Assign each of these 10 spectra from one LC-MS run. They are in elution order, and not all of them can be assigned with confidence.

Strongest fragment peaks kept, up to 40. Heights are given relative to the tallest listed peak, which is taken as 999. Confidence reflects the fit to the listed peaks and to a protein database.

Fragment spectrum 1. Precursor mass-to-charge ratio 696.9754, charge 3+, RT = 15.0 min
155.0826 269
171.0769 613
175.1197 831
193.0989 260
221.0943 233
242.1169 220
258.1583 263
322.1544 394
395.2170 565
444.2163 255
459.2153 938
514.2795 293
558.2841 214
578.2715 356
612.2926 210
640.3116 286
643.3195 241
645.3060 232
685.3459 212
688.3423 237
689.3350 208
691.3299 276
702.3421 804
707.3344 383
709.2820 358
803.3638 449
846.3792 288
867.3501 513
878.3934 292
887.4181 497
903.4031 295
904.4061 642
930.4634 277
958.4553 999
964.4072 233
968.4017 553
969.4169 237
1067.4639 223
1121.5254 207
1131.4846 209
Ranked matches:
* DVK[+28.0313]ESDQGAYTC[+57.0215]EAM[+15.9949]NAR (outside chance)
Explained peaks: 175.1197 (y(1)), 444.2163 (b(8) 2+), 514.2795 (y(5)-CH4SO), 578.2715 (y(5)), 643.3195 (y(6)-CH4SO), 702.3421 (b(6)), 867.3501 (y(7)), 887.4181 (b(8)), 904.4061 (y(8)-CH4SO), 930.4634 (a(9)), 958.4553 (b(9)), 968.4017 (y(8)), 1067.4639 (y(9)-CH4SO), 1121.5254 (b(10)), 1131.4846 (y(9))

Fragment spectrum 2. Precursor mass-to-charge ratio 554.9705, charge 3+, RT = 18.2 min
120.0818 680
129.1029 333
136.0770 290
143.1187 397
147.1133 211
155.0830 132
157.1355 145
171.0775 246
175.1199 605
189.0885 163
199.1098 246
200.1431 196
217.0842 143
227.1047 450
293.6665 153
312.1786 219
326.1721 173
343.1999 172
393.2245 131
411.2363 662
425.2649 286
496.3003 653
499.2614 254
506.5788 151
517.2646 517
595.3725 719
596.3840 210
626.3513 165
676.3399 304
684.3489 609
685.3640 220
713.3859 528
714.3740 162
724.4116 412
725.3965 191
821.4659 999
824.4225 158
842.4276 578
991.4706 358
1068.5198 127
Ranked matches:
* DTGK[+14.0157]TPVEPEVAIHR (favoured)
Explained peaks: 175.1199 (y(1)), 189.0885 (a(2)), 199.1098 (int TP), 217.0842 (b(2)), 227.1047 (int EP), 312.1786 (y(2)), 326.1721 (int PVE), 411.2363 (y(7) 2+), 425.2649 (y(3)), 496.3003 (y(4)), 517.2646 (b(5)), 595.3725 (y(5)), 713.3859 (b(7)), 724.4116 (y(6)), 821.4659 (y(7)), 824.4225 (b(8)-H2O), 842.4276 (b(8)), 1068.5198 (b(10))

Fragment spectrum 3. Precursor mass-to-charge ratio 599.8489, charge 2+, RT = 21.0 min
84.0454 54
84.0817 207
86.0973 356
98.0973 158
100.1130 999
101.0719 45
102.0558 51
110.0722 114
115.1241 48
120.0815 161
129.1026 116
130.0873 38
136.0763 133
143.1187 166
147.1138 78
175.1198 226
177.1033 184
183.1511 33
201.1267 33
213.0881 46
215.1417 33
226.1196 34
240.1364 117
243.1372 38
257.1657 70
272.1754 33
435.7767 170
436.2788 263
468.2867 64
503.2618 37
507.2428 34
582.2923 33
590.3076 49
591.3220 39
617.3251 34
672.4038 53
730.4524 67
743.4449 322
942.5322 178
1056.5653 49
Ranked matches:
* K[+14.0157]NPDSLELIR (uncertain)
Explained peaks: 84.0454 (imm E-H2O), 86.0973 (imm L/I), 102.0558 (imm E), 115.1241 (a(1)), 175.1198 (y(1)), 240.1364 (b(2)-NH3), 257.1657 (b(2)), 730.4524 (y(6)), 942.5322 (y(8)), 1056.5653 (y(9))

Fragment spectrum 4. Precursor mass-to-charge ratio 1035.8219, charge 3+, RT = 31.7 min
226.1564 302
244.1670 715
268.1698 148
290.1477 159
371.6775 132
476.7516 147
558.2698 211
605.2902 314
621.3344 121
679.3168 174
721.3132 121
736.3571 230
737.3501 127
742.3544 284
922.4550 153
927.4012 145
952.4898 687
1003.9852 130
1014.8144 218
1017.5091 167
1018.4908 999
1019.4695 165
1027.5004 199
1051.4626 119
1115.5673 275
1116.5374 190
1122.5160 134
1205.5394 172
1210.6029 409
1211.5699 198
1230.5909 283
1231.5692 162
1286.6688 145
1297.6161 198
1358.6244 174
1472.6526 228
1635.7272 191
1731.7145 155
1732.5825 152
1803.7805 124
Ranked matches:
* [+27.9949]-WTTAPKPTMADELYNQDYPIHSVEDR (outside chance)
* WTTAPK[+27.9949]PTMADELYNQDYPIHSVEDR (outside chance)
Explained peaks, assuming the first: 290.1477 (y(2)), 371.6775 (y(6) 2+), 476.7516 (y(8) 2+), 558.2698 (y(9) 2+), 605.2902 (y(5)), 679.3168 (b(12) 2+), 742.3544 (y(6)), 952.4898 (y(8)), 1115.5673 (y(9)), 1211.5699 (b(11)-NH3), 1230.5909 (y(10)), 1358.6244 (y(11)), 1472.6526 (y(12)), 1635.7272 (y(13))

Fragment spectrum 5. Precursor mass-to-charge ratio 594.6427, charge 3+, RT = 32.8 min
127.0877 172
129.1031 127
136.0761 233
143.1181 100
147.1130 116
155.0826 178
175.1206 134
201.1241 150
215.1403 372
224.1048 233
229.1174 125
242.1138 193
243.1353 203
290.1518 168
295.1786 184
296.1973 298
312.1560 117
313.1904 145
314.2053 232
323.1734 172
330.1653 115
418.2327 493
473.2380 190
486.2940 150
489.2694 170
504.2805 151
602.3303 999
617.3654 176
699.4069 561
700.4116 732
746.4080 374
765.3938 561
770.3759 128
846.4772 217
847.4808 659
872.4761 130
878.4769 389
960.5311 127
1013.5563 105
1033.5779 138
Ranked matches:
* IEYDTFGE[+14.0157]LKVPNDK (outside chance)
* IEYDTFGELK[+14.0157]VPNDK (outside chance)
Explained peaks, assuming the first: 129.1031 (y(1)-H2O), 136.0761 (imm Y), 147.1130 (y(1)), 215.1403 (a(2)), 243.1353 (b(2)), 473.2380 (y(4)), 700.4116 (y(6)), 770.3759 (y(13) 2+), 1013.5563 (y(9))

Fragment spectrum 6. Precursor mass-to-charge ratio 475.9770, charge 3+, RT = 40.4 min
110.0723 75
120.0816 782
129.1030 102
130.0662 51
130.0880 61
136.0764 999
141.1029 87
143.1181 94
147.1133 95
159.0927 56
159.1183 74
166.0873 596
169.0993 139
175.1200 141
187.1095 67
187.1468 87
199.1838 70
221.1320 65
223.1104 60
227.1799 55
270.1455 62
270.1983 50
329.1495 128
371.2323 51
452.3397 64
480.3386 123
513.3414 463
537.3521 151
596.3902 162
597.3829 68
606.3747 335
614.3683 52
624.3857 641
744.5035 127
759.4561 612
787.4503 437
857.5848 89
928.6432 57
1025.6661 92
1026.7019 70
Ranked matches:
* VSTLPAITLK[+28.0313]LGGK (outside chance)
Explained peaks: 129.1030 (y(1)-H2O), 130.0880 (y(1)-NH3), 147.1133 (y(1)), 169.0993 (b(2)-H2O), 187.1095 (b(2)), 270.1455 (b(3)-H2O), 513.3414 (y(10) 2+), 744.5035 (y(7)), 857.5848 (y(8)), 1025.6661 (y(10))

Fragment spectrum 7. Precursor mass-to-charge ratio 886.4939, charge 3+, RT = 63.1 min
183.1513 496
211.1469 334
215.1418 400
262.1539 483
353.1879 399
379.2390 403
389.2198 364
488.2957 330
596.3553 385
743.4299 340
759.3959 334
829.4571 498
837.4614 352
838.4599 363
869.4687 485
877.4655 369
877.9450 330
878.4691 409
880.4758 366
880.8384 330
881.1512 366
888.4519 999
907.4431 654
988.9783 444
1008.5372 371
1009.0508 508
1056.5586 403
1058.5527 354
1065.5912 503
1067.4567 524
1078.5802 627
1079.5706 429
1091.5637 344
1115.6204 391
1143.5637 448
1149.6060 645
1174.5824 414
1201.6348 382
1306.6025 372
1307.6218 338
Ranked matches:
* NASRPMVIQESKSLLRNPFEAIR as its M+1 isotope (outside chance)
Explained peaks: 869.4687 (b(8)), 880.4758 (parent-NH3 3+), 1115.6204 (y(9)), 1149.6060 (b(20) 2+)

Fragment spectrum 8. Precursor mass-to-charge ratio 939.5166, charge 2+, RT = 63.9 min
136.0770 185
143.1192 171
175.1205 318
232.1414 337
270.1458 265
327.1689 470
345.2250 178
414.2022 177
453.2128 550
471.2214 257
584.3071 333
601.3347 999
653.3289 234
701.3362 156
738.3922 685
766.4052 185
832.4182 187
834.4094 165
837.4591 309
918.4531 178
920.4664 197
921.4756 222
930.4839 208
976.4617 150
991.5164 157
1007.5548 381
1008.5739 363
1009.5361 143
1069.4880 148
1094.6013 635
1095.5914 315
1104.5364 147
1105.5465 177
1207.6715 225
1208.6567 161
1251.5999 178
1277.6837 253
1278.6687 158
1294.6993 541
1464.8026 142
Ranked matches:
* [+27.9949]-AGLGSGLSLSGLVHPELSR (probable)
Mods: formylation on the N-terminus | Formula: C81H136N24O27 | Monoisotopic mass: 1877.0007 Da | Intensity explained: 64% | Source protein: Very long-chain specific acyl-CoA dehydrogenase, mitochondrial (ACADVL, P49748) | Order taken from the database: A1-L3, G11-L12, P15-S18
Explained peaks: 175.1205 (y(1)), 270.1458 (b(3)), 327.1689 (b(4)), 414.2022 (b(5)), 453.2128 (b(6)-H2O), 471.2214 (b(6)), 584.3071 (b(7)), 601.3347 (y(5)), 653.3289 (b(8)-H2O), 738.3922 (y(6)), 766.4052 (b(9)-H2O), 837.4591 (y(7)), 930.4839 (parent-H2O 2+), 1007.5548 (y(9)), 1094.6013 (y(10)), 1207.6715 (y(11)), 1277.6837 (b(14)), 1294.6993 (y(12)), 1464.8026 (y(14))

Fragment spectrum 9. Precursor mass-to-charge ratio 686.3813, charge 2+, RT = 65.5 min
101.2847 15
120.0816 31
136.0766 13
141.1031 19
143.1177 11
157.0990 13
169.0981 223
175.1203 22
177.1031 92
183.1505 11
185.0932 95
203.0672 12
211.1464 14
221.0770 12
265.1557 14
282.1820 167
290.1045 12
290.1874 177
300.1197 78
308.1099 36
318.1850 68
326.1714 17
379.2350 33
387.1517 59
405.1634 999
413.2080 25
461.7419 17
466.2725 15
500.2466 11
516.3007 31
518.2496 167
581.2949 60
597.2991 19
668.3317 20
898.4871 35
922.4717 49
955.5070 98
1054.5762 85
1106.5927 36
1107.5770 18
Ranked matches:
* [+57.0215]-FLVGPDGIPIMR (uncertain)
Explained peaks: 120.0816 (imm F), 175.1203 (y(1)), 177.1031 (a(1)), 290.1874 (a(2)), 318.1850 (b(2)), 516.3007 (y(4)), 898.4871 (y(8)), 955.5070 (y(9)), 1054.5762 (y(10))

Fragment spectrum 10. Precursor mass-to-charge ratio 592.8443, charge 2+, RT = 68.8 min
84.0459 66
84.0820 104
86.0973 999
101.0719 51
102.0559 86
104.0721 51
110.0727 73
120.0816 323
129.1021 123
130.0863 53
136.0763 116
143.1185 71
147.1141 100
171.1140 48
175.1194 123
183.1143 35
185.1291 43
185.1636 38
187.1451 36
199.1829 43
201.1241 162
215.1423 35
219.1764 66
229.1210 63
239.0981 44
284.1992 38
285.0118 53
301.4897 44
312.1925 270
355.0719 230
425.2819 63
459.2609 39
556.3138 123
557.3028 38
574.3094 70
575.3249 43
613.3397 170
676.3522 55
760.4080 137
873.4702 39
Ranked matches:
* [+27.9949]-GILLFGPPGTGK (uncertain)
Explained peaks: 84.0820 (imm K-NH3), 86.0973 (imm L/I), 120.0816 (imm F), 129.1021 (y(1)-H2O), 130.0863 (y(1)-NH3), 147.1141 (y(1)), 171.1140 (a(2)), 284.1992 (a(3)), 312.1925 (b(3)), 425.2819 (b(4)), 459.2609 (y(5)), 556.3138 (y(6)), 613.3397 (y(7)), 760.4080 (y(8))

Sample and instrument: Sample source (organism): Homo sapiens. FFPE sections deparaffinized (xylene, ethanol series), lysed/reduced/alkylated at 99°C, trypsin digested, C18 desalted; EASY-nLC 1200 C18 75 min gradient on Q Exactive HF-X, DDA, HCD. Sample conditions: material: kidney biopsy, formalin-fixed paraffin-embedded; clinical group: focal segmental glomerulosclerosis (children). Digestion of the proteins employed trypsin. Fragmentation mode: HCD.